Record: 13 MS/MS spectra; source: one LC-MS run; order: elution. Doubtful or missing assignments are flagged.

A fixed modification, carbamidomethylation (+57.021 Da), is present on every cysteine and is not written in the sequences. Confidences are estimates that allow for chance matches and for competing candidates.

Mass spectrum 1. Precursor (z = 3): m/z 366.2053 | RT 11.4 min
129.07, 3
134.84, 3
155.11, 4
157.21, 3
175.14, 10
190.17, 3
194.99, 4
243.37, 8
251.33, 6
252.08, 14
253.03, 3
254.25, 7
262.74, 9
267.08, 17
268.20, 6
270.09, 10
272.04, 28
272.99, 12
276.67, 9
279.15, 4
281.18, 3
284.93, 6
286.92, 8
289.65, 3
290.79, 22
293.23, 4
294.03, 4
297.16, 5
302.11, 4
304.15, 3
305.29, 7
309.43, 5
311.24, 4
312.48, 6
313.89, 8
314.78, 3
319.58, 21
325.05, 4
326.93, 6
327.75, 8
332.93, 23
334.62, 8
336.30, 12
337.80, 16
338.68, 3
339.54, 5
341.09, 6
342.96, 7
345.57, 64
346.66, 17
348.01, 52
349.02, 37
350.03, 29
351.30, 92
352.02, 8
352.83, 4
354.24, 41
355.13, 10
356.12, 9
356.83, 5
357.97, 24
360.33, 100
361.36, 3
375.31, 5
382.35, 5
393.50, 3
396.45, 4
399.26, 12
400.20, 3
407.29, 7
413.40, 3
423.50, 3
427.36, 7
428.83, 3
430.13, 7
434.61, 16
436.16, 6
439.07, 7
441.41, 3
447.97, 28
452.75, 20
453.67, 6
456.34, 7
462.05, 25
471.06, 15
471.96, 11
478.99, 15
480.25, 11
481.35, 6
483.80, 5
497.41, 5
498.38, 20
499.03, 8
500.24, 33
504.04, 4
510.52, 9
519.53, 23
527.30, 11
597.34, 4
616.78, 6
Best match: unidentified

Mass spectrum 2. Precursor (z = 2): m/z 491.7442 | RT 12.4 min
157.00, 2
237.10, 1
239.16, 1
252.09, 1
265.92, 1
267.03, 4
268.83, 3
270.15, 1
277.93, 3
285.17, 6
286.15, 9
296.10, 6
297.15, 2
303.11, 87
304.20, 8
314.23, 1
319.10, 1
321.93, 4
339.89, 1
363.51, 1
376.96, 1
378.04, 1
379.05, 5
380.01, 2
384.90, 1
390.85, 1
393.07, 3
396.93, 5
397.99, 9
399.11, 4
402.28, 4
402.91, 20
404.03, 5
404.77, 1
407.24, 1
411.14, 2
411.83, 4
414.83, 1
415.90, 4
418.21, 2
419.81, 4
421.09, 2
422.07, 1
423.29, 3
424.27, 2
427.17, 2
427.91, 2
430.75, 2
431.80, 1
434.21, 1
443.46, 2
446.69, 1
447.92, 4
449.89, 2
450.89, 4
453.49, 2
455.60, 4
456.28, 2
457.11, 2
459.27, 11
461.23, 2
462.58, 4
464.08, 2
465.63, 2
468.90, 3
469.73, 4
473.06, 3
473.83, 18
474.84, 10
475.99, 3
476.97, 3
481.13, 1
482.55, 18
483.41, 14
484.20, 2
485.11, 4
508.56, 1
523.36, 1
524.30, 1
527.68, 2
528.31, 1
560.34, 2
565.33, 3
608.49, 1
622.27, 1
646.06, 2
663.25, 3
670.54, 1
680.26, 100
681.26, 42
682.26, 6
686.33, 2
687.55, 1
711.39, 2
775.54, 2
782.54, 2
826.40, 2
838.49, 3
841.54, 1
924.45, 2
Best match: RHEAADQR
Confidence: 35%
Peak annotations:
- 303.11: y2
- 418.21: y3
- 560.34: y5
- 826.40: y7
- 423.29: b3
- 565.33: b5
- 680.26: b6
- 285.17: y2-H2O
- 286.15: y2-NH3
- 663.25: b6-NH3
- 482.55: precursor-H2O 2+
- 681.26: b6 13C

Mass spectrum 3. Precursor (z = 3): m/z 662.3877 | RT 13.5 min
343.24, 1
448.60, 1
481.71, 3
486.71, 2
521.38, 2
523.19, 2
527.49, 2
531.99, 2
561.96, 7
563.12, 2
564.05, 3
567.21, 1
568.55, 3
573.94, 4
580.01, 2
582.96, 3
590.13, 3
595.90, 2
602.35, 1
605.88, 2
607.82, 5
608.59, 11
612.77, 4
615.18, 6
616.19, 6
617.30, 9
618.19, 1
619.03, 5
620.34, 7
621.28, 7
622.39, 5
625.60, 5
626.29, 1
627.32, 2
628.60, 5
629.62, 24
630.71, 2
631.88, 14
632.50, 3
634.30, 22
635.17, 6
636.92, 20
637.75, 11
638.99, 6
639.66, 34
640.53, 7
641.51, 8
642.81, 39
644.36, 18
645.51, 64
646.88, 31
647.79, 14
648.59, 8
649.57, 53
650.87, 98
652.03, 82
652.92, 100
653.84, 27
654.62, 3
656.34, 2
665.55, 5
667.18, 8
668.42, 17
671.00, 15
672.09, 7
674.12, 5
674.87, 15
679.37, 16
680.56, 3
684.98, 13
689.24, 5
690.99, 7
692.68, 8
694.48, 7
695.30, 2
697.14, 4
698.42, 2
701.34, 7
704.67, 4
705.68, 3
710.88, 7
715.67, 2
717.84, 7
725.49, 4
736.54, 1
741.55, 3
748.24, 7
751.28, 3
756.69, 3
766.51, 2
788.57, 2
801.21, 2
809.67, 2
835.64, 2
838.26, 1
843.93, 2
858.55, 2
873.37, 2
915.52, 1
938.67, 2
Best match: no reliable match

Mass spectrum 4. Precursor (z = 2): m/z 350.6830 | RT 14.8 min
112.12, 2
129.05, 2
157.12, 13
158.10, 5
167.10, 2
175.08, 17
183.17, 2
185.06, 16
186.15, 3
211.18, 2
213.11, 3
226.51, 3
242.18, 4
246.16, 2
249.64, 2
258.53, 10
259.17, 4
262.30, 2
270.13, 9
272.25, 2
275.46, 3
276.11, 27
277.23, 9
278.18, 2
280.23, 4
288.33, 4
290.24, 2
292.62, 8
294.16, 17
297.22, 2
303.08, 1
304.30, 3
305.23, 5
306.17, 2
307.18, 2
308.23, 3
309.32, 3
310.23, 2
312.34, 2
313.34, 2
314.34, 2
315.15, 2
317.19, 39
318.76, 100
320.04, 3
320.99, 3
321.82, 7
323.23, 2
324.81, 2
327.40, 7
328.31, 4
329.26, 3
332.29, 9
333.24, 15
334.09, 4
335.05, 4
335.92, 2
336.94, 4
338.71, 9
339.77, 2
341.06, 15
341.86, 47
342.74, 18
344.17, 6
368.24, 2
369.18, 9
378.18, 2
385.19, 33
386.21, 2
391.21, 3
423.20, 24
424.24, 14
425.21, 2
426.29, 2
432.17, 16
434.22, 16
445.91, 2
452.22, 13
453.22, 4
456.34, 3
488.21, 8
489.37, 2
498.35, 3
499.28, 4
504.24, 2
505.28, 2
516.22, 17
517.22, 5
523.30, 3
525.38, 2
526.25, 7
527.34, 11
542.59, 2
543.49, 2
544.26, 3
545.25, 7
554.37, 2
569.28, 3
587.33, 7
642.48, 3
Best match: no reliable match

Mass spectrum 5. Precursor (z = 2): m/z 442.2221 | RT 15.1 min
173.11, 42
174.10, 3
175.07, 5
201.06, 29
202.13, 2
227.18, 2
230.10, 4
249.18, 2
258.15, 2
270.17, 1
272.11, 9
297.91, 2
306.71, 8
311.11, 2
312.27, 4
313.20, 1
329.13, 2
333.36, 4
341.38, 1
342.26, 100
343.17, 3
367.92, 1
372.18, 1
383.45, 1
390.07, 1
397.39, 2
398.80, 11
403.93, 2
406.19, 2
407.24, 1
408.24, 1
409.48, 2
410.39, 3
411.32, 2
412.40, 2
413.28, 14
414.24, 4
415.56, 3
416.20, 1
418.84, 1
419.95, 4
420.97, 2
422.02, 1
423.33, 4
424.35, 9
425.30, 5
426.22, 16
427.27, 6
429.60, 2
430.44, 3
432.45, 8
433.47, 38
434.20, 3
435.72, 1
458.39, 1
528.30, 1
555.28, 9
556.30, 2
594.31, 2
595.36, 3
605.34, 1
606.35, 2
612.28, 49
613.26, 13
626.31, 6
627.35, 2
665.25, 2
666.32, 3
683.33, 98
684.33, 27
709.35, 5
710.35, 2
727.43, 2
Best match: SLAGENHR
Confidence: 98%
PTMs: none; Intensity explained: 78%
Peak annotations:
- 175.07: y1
- 312.27: y2
- 426.22: y3
- 555.28: y4
- 612.28: y5
- 306.71: y5 2+
- 683.33: y6
- 342.26: y6 2+
- 398.80: y7 2+
- 201.06: b2
- 272.11: b3
- 329.13: b4
- 709.35: b7
- 594.31: y5-H2O
- 666.32: y6-NH3
- 311.11: b4-H2O
- 173.11: a2
- 433.47: precursor-H2O 2+
- 427.27: y3 13C
- 556.30: y4 13C
- 613.26: y5 13C
- 684.33: y6 13C
- 710.35: b7 13C

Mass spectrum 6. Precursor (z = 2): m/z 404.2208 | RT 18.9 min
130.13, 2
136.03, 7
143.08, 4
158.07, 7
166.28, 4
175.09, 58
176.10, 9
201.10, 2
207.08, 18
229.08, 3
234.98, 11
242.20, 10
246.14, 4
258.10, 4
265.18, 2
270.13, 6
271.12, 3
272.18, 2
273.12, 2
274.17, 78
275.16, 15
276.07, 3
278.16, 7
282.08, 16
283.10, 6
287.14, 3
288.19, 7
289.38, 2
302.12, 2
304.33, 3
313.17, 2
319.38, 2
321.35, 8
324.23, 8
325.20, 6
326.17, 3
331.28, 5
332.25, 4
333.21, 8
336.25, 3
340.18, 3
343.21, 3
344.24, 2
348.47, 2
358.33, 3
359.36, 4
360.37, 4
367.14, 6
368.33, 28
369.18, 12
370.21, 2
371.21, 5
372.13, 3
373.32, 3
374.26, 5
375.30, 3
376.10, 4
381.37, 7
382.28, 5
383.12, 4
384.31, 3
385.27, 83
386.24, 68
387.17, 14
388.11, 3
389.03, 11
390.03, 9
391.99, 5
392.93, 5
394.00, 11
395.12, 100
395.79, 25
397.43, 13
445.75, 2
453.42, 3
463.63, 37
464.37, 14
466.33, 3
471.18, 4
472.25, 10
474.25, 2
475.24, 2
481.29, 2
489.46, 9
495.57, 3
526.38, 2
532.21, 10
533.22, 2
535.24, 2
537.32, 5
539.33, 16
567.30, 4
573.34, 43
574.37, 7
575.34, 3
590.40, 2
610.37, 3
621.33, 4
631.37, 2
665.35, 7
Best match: no peptide assigned

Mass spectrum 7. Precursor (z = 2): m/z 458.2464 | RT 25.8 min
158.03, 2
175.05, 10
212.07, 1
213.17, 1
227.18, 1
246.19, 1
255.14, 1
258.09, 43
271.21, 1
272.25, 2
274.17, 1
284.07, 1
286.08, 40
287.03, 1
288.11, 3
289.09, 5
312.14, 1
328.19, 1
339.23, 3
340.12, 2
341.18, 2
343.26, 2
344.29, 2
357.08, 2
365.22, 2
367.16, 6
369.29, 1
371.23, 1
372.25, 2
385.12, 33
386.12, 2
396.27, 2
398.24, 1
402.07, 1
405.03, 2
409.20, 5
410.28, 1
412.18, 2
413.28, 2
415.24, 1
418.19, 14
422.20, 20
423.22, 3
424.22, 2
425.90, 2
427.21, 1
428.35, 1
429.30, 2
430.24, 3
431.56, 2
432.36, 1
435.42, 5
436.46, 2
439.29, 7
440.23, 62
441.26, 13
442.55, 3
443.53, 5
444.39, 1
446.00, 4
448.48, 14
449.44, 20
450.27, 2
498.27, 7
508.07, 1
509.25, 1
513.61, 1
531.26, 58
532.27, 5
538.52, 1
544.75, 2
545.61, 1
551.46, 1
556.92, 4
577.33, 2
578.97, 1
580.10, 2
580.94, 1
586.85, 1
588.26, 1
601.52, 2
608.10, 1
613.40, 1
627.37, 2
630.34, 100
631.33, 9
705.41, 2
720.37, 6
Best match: no peptide assigned

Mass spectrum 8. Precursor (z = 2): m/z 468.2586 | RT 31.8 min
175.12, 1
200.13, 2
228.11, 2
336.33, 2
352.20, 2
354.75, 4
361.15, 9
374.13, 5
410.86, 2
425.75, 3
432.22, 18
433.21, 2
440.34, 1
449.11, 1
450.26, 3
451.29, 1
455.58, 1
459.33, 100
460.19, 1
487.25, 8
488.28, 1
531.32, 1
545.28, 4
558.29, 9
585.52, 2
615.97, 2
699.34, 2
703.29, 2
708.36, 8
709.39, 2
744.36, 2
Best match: QVYLAWR
Confidence: 95%
PTMs: none; Intensity explained: 86%
Peak annotations:
- 175.12: y1
- 361.15: y2
- 432.22: y3
- 545.28: y4
- 708.36: y5
- 354.75: y5 2+
- 374.13: b3-NH3
- 487.25: b4-NH3
- 558.29: b5-NH3
- 200.13: a2
- 459.33: precursor-H2O 2+
- 433.21: y3 13C
- 488.28: b4-NH3 13C
- 709.39: y5 13C

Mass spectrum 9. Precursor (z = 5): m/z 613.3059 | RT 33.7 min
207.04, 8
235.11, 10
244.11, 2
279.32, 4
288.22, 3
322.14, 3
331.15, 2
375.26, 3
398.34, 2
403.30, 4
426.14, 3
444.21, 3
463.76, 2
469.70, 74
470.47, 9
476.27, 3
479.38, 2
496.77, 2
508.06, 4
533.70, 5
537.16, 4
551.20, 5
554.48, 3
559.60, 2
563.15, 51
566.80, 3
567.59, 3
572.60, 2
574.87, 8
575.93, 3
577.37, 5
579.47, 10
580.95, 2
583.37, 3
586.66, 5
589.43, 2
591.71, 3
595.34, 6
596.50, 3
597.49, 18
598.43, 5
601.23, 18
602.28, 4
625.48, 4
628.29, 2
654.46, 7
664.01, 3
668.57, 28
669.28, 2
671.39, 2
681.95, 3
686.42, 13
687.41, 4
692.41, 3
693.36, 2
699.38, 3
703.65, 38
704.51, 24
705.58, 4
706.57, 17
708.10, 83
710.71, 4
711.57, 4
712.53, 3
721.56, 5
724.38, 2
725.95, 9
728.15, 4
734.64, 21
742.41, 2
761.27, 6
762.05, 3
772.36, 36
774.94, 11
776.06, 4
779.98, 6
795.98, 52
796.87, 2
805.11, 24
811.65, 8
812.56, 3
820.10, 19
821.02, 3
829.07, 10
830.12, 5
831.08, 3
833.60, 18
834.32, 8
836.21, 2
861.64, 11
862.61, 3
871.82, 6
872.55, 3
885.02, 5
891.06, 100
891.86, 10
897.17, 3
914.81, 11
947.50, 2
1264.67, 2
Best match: YASAGDLALAAHEALSDPDQDHAADILRR
Confidence: 98%
PTMs: none; Intensity explained: 33%
Peak annotations:
- 331.15: y2
- 444.21: y3
- 805.11: y14 2+
- 861.64: y15 2+
- 734.64: y20 3+
- 772.36: y21 3+
- 795.98: y22 3+
- 833.60: y23 3+
- 891.06: y25 3+
- 914.81: y26 3+
- 235.11: b2
- 322.14: b3
- 829.07: b17 2+
- 820.10: b17-H2O 2+
- 207.04: a2

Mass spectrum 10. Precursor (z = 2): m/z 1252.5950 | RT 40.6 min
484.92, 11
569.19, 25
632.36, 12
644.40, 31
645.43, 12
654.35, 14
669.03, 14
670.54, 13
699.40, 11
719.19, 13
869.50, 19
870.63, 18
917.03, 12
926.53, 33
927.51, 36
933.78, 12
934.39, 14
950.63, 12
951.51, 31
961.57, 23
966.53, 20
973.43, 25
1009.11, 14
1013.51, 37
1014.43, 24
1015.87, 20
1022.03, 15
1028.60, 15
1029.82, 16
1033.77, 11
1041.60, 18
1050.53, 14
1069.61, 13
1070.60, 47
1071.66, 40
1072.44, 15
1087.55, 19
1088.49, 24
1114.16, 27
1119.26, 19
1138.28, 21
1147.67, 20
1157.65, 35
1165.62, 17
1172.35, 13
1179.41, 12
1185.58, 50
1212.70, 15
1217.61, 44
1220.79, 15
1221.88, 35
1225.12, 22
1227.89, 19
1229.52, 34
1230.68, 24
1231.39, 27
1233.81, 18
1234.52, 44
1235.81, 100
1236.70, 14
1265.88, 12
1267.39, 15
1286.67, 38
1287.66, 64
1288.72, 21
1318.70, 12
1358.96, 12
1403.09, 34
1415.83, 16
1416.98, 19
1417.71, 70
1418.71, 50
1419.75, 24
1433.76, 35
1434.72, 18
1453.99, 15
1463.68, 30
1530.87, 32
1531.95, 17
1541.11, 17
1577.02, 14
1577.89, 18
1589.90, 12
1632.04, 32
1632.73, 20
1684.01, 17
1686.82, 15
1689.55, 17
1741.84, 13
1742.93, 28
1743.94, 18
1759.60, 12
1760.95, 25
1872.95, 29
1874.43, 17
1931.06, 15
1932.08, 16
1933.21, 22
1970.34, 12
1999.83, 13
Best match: unassigned

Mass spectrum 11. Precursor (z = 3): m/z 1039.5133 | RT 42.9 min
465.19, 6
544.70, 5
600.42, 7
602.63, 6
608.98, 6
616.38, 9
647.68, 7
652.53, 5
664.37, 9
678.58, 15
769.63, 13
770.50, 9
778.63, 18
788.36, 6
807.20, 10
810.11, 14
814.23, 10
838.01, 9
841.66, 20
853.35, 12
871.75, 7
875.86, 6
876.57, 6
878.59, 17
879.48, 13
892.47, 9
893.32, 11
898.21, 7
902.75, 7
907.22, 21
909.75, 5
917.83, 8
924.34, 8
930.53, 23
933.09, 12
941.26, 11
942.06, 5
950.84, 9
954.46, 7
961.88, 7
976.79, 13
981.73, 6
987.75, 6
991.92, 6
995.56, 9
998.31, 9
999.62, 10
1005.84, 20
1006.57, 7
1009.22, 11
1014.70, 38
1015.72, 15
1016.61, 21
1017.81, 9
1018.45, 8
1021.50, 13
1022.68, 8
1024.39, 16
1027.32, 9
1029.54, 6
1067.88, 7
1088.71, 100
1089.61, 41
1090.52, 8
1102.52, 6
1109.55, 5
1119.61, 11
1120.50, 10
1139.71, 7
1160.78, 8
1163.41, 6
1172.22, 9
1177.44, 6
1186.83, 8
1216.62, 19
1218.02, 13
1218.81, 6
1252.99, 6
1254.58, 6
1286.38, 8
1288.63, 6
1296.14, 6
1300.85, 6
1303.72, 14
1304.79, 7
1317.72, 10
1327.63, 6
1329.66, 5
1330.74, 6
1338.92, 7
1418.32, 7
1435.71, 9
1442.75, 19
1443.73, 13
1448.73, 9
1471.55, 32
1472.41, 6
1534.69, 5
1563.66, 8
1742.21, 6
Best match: M[+15.9949]TVAPPSSSRATTDAAIEPFEAPVTTATSPP
Confidence: 50%
Peak annotations:
- 1303.72: b13
- 652.53: b13 2+
- 950.84: b19 2+
- 1024.39: b20 2+
- 1088.71: b21 2+
- 1304.79: b13 13C

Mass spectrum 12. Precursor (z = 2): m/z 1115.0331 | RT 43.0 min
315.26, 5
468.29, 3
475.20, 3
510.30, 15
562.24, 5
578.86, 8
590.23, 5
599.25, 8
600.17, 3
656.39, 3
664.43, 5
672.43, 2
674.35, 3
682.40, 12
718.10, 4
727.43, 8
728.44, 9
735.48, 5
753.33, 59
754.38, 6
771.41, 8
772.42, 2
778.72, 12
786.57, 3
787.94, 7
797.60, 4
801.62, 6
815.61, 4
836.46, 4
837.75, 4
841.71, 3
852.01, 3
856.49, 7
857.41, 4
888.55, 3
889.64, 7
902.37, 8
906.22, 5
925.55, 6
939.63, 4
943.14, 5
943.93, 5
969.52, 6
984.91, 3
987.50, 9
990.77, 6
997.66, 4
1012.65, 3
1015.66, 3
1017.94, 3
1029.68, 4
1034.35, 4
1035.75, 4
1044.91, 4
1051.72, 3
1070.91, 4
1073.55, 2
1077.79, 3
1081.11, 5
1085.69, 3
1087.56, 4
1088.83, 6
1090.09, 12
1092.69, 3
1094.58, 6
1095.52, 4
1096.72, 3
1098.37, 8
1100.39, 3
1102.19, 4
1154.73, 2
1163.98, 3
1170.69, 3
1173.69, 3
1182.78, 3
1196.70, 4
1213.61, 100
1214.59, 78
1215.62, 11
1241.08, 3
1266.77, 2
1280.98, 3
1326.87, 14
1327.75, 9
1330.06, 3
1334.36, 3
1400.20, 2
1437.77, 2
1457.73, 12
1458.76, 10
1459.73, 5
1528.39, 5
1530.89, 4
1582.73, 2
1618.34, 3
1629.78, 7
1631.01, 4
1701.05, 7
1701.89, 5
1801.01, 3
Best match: [-17.0265]-QMVSVATAMIPFLEHDDADR
Confidence: 65%
Peak annotations:
- 728.44: y6
- 1214.59: y10
- 1801.01: y16
- 599.25: b6
- 771.41: b8
- 902.37: b9
- 1015.66: b10
- 1196.70: y10-H2O
- 510.30: b5-H2O
- 682.40: b7-H2O
- 753.33: b8-H2O
- 997.66: b10-H2O
- 1094.58: b11-H2O
- 672.43: a7
- 987.50: a10
- 600.17: b6 13C
- 772.42: b8 13C
- 1215.62: y10 13C

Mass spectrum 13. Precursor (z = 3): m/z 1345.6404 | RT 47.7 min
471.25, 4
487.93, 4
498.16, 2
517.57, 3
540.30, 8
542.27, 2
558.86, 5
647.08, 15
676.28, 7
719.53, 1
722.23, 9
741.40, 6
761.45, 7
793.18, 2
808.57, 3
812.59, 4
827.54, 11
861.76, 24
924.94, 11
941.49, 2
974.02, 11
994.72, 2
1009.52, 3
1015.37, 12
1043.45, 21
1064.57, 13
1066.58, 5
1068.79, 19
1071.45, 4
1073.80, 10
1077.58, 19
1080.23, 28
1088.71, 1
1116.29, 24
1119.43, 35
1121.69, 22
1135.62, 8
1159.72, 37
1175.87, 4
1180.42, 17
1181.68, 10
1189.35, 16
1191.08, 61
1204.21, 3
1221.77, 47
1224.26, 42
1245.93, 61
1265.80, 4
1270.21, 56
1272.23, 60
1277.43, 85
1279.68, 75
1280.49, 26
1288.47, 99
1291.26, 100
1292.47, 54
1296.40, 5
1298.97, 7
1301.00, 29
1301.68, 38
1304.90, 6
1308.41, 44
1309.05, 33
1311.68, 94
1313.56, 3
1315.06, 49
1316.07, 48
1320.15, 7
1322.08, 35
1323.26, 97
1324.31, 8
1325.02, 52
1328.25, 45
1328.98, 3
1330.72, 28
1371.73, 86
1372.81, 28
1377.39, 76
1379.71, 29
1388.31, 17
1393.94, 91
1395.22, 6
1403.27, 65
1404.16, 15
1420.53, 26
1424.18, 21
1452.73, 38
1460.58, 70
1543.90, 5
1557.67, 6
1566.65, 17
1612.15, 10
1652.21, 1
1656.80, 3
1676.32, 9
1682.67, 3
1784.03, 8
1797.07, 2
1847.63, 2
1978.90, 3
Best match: no peptide assigned

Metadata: The sample originates from Mycobacterium tuberculosis variant bovis BCG. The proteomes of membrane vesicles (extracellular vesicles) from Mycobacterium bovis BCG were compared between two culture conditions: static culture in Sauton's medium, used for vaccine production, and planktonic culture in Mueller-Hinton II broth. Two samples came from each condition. Vesicle proteins (10 µg) separated by 12% SDS-PAGE, Coomassie stained, 4 gel pieces per lane excised, reduced, alkylated, trypsin in-gel digested; nanoLC-MS/MS on Orbitrap Velos Pro with Advance UHPLC. Experimental condition: strain: BCG; material: membrane vesicles; extract: SDS-PAGE in-gel tryptic digest. Protease for the digest: trypsin. Note that the instrument was LTQ Orbitrap Velos Pro. Fragments were measured at unit resolution, so match them within 0.5 m/z.